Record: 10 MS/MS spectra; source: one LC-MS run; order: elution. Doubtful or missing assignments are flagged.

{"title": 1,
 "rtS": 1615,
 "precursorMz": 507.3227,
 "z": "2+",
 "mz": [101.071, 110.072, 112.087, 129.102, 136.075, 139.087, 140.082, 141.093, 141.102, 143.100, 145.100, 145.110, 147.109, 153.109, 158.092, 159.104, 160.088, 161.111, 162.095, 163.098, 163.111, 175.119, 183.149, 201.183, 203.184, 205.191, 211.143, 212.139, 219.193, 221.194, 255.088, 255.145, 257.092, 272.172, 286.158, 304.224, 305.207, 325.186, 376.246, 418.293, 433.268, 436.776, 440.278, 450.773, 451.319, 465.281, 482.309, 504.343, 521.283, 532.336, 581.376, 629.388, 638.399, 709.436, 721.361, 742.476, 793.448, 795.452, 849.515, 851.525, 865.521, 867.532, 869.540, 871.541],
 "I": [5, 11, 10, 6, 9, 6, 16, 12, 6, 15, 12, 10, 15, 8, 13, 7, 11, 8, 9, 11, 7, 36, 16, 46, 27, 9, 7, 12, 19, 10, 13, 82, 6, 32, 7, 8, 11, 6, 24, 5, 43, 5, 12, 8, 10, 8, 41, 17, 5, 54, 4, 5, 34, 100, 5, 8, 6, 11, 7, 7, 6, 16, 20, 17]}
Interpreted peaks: 112.09 imm R-NH3; 158.09 y1-NH3; 175.12 y1; 255.15 y2-NH3; 272.17 y2; 376.25 b1; 433.27 b2; 465.28 y4-NH3; 482.31 y4; 504.34 a3; 532.34 b3; 581.38 y5; 629.39 b4; 638.40 y6; 742.48 b5
Leading candidate: [+304.2054]-AGVPIPR
Probability correct: 0.99
Precursor mass error: -2.7 ppm
Protein: Filamin-A (FLNA, P21333)
Cleavage: one end was not made by the enzyme
Residues the ladder does not order: none

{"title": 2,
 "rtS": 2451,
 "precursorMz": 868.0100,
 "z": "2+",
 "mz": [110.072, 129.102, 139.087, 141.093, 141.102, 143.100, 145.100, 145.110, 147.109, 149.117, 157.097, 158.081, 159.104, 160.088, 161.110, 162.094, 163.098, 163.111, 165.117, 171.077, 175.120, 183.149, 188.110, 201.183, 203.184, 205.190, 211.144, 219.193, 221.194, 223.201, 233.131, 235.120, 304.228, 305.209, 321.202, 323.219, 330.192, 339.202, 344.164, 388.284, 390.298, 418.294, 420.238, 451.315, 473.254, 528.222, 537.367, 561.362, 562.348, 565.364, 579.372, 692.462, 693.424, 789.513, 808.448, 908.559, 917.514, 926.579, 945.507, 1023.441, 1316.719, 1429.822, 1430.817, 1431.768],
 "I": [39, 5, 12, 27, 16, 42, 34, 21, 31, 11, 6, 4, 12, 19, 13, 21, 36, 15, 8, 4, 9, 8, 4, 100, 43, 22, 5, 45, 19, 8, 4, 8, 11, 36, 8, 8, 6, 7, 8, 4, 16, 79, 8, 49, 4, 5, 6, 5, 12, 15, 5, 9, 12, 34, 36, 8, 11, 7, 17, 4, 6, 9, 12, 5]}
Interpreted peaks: 110.07 imm H; 305.21 tag ion; 339.20 int PLQ; 390.30 a1; 418.29 b1; 451.32 y1; 473.25 b5++; 528.22 int FQDH; 537.37 a2; 561.36 y2-H2O; 562.35 y2-NH3; 565.36 b2; 579.37 y2; 692.46 y3; 693.42 b3; 789.51 y4; 808.45 b4; 917.51 a5; 926.58 y5; 945.51 b5; 1316.72 y8
Leading candidate: [+304.2054]-IFQDHPLQK[+304.2054] at M+1
Probability correct: 0.99
Protein: Band 3 anion transport protein (SLC4A1, P02730)
Residues the ladder does not order: none

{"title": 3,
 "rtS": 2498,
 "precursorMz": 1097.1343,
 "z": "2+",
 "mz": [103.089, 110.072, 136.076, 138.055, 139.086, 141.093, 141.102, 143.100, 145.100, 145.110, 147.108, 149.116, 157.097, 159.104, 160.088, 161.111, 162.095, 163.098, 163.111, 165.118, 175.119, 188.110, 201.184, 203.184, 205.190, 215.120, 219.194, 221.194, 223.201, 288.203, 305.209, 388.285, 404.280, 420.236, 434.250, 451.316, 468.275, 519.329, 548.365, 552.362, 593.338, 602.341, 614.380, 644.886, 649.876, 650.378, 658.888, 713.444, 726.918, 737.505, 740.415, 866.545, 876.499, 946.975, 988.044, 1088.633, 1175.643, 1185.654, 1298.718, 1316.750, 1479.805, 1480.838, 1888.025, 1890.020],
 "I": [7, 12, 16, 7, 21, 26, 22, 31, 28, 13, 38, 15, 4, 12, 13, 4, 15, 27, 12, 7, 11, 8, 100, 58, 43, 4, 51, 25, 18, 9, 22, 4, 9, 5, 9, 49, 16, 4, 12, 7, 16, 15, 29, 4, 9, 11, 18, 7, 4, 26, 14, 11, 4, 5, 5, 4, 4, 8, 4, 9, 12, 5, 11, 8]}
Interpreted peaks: 136.08 imm Y; 305.21 tag ion; 451.32 y1; 593.34 b5-H2O++; 602.34 b5++; 614.38 y2; 649.88 b6-H2O++; 650.38 b6-NH3++; 658.89 b6++; 713.44 y3; 737.51 b1; 740.42 b7++; 866.55 b2; 876.50 y4; 1185.65 b5-H2O; 1316.75 b6; 1479.81 b7
Leading candidate: [+304.2054]-K[+304.2054]ESYSIYVYK[+304.2054] at M+1
Probability correct: 0.99
Residues the ladder does not order: S3-S5

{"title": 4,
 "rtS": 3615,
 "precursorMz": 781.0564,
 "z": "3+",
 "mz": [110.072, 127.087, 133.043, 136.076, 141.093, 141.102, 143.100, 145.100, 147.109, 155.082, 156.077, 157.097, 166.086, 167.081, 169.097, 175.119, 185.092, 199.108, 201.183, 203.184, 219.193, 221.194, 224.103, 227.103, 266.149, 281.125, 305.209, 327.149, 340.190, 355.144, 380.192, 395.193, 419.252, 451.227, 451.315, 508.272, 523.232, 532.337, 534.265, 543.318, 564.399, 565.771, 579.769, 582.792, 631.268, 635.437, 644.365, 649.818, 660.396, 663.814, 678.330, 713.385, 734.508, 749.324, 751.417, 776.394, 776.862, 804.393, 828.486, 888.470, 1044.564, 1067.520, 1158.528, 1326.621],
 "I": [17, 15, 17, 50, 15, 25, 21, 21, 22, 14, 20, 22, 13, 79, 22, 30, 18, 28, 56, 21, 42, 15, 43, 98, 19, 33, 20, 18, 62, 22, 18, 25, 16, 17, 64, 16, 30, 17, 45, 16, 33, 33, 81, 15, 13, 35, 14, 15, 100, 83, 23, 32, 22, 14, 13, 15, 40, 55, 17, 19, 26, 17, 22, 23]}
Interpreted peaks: 110.07 imm H; 133.04 imm C(cam); 166.09 y1; 451.23 b5++; 543.32 b2; 579.77 b7++; 644.37 b3; 663.81 b9++; 776.86 b11++; 804.39 b4; 1158.53 b7; 1326.62 b9
Leading candidate: [+304.2054]-THTC[+57.0215]PPC[+57.0215]PAPELLGGPSVF
Probability correct: 0.90
Precursor mass error: -3.2 ppm
Cleavage: one end was not made by the enzyme
Residues the ladder does not order: T1-H2, P6-C7, P8-A9, P10-E11, L12-V18

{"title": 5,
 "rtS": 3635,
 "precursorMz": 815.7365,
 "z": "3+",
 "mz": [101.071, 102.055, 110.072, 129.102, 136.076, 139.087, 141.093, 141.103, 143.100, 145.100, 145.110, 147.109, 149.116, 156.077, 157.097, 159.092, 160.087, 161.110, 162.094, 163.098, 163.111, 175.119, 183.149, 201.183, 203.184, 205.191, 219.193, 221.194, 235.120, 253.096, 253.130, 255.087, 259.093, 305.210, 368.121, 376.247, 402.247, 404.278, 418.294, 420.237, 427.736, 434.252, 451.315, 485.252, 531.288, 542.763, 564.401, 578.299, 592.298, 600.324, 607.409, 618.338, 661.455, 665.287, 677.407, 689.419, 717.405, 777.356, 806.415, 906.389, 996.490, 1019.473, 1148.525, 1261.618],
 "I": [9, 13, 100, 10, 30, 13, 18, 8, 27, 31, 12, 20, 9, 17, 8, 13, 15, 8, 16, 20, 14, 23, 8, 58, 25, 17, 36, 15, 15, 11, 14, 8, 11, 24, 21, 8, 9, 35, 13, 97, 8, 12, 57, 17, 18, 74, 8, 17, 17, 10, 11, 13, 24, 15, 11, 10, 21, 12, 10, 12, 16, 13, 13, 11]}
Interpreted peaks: 102.06 imm E; 110.07 imm H; 175.12 y1; 305.21 tag ion; 368.12 int HDD; 402.25 y3; 420.24 b1; 427.74 b5++; 485.25 b6++; 531.29 y4; 542.76 b7++; 592.30 b8++; 600.32 b3-H2O; 618.34 b3; 665.29 int PTVHDD; 717.41 b4; 777.36 y6; 906.39 y7; 1019.47 y8; 1148.53 y9; 1261.62 y10
Leading candidate: [+304.2054]-DPTVHDDVLELEMDELNR at M+1
Probability correct: 0.99
Protein: DNA-dependent protein kinase catalytic subunit (PRKDC, P78527)
Residues the ladder does not order: P2-T3, M13-D14, L16-N17

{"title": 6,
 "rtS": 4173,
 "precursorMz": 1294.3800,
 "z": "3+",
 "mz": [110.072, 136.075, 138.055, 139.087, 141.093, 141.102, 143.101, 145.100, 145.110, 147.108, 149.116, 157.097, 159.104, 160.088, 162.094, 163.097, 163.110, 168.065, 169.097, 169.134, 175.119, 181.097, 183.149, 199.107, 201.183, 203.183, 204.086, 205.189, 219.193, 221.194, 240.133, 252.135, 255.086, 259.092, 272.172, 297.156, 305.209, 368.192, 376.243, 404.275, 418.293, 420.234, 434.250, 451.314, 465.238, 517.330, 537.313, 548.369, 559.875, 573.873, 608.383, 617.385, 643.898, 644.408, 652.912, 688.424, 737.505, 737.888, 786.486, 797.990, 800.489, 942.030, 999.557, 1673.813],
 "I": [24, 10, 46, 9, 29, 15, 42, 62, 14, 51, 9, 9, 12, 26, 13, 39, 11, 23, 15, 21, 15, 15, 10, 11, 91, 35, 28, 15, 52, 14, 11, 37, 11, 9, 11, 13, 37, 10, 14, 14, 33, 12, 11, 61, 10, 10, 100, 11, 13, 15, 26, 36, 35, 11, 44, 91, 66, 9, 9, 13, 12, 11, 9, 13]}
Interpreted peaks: 175.12 y1; 240.13 int PAA; 272.17 y2; 297.16 int PAAG; 305.21 tag ion; 368.19 int PAAGA; 517.33 b5++; 537.31 y5; 573.87 b6++; 608.38 b7-H2O++; 617.39 b7++; 643.90 b8-H2O++; 652.91 b8++; 688.42 b9++; 737.51 b1; 786.49 b11++
Leading candidate: [+304.2054]-K[+304.2054]PAAGLSAAPVPTAPAAGAPLMDFGNDFVPPAPR at M+1
Probability correct: 0.75
Other contenders: [+304.2054]-K[+304.2054]PAAGLSAAPVPTAPAAGAPLMDFGN[+0.9840]DFVPPAPR 0.10
Deamidation and a 13C precursor both add about 1 Da.
Protein: Reticulon-4 (RTN4, Q9NQC3)

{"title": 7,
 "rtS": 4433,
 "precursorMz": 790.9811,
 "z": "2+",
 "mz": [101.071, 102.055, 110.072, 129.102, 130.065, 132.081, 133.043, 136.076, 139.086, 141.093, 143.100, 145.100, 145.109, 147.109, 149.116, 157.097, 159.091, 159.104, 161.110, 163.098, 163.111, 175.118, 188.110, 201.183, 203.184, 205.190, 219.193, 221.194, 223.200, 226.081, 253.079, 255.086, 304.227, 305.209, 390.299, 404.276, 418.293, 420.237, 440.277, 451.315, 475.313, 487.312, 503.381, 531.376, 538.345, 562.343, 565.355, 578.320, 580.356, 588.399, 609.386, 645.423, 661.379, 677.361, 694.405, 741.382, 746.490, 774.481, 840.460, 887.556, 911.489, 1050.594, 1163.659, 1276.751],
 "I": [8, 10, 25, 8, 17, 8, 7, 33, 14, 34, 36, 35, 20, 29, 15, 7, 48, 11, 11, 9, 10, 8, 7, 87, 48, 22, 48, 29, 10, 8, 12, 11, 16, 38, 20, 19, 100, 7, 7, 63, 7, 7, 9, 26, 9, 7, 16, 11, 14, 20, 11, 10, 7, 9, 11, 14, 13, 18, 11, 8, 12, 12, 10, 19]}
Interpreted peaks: 159.09 imm W; 305.21 tag ion; 390.30 a1; 418.29 b1; 451.32 y1; 503.38 a2; 531.38 b2; 565.36 y2; 588.40 b3; 677.36 y3-NH3; 694.41 y3; 774.48 b4; 887.56 b5; 1050.59 y6; 1163.66 y7
Leading candidate: [+304.2054]-LLGWIQ[+0.9840]NK[+304.2054]
Probability correct: 0.95
Other contenders: [+304.2054]-LLGWIQN[+0.9840]K[+304.2054] 0.05
The site of the modification is ambiguous.
Precursor mass error: -4.5 ppm
Residues the ladder does not order: none

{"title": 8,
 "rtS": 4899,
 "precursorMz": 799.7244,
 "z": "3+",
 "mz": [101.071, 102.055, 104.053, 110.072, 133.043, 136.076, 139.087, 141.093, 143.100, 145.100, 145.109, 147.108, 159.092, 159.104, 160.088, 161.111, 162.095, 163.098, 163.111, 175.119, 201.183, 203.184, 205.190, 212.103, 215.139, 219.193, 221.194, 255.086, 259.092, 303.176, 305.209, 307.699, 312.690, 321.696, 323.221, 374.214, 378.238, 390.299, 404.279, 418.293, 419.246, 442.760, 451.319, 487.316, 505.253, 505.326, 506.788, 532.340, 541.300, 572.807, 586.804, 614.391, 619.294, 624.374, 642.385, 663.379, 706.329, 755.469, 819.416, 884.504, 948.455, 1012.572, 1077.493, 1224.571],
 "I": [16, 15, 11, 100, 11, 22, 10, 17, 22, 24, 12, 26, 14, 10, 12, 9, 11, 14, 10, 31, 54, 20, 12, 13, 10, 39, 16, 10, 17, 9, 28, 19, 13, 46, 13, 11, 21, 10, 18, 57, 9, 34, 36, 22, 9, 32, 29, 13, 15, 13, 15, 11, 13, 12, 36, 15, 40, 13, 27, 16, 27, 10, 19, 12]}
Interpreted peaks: 101.07 imm Q; 102.06 imm E; 104.05 imm M; 110.07 imm H; 133.04 imm C(cam); 175.12 y1; 259.09 int EE; 303.18 y3; 305.21 tag ion; 312.69 b3-H2O++; 321.70 b3++; 374.21 y4; 378.24 b4++; 390.30 a1; 418.29 b1; 442.76 b5++; 487.32 b2-H2O; 505.25 y5; 505.33 b2; 506.79 b6++; 586.80 b7++; 614.39 a3; 619.29 y6; 624.37 b3-H2O; 642.39 b3; 706.33 y7; 755.47 b4; 819.42 y8; 884.50 b5; 948.46 y9; 1012.57 b6; 1077.49 y10; 1224.57 y11
Leading candidate: [+304.2054]-ISHLEQC[+57.0215]FEELSNMAAGR at M+1
Probability correct: 0.99
Protein: Spectrin beta chain, erythrocytic (SPTB, P11277)
Residues the ladder does not order: A16-G17

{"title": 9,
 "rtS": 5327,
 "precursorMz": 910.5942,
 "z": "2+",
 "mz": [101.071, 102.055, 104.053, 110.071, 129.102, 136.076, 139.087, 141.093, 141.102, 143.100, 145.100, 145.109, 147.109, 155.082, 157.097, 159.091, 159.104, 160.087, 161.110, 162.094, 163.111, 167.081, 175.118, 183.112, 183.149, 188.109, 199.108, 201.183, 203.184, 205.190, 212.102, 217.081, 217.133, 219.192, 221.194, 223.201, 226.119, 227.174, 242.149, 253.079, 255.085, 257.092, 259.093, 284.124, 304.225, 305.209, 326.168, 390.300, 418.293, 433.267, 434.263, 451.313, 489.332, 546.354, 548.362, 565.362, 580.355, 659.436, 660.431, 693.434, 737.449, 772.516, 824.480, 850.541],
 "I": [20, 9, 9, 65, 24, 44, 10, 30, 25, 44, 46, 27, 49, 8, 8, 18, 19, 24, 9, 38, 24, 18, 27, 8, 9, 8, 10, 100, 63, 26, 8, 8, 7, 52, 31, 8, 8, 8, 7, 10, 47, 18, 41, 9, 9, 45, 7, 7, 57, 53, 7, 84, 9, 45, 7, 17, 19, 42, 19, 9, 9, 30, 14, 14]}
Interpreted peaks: 101.07 imm Q; 102.06 imm E; 305.21 tag ion; 433.27 b1; 451.31 y1; 546.35 b2; 580.36 y2; 659.44 b3; 693.43 y3; 772.52 b4
Leading candidate: [+304.2054]-QLLILQLLEK[+304.2054] at M+1
Probability correct: 0.98
Protein: Myocardial zonula adherens protein (MYZAP, P0CAP1)
Residues the ladder does not order: L5-L7

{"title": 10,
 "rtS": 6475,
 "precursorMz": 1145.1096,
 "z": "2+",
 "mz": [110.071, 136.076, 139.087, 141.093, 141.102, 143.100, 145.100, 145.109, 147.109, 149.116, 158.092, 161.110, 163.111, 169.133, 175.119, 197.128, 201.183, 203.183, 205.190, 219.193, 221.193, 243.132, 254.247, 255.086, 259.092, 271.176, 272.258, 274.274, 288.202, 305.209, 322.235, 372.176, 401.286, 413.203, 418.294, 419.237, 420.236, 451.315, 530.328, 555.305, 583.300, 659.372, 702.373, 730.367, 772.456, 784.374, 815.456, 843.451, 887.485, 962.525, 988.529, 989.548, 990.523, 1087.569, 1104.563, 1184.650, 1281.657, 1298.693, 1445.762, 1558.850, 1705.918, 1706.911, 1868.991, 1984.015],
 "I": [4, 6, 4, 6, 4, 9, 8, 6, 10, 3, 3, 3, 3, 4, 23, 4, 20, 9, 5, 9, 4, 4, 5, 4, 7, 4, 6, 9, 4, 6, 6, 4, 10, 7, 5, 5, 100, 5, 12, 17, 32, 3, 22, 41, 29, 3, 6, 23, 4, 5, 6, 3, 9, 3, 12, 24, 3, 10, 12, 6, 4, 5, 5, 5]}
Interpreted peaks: 136.08 imm Y; 158.09 y1-NH3; 169.13 int PV-CO; 175.12 y1; 197.13 int PV; 243.13 int IE; 259.09 int EE; 271.18 y2-NH3; 288.20 y2; 372.18 int IEE; 401.29 y3; 413.20 int PVTD; 420.24 b1; 530.33 y4; 555.31 a2; 583.30 b2; 659.37 y5; 702.37 a3; 730.37 b3; 772.46 y6; 815.46 a4; 843.45 b4; 887.49 y7; 962.53 a5; 988.53 y8; 990.52 b5; 1104.56 b6; 1184.65 y10; 1281.66 y11-NH3; 1298.69 y11; 1445.76 y12; 1558.85 y13; 1705.92 y14; 1706.91 y14 M+1; 1868.99 y15
Leading candidate: [+304.2054]-DYFLFNPVTDIEEIIR at M+1
Probability correct: 0.99
Protein: Mitochondrial adenyl nucleotide antiporter SLC25A24 (SLC25A24, Q6NUK1)
Residues the ladder does not order: P7-V8

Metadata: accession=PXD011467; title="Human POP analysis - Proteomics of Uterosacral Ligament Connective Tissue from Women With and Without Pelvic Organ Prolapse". The sample under study is from Homo sapiens. Conditions of this sample: material: uterosacral ligament connective tissue. The protease here was trypsin. Source instrument: Q Exactive.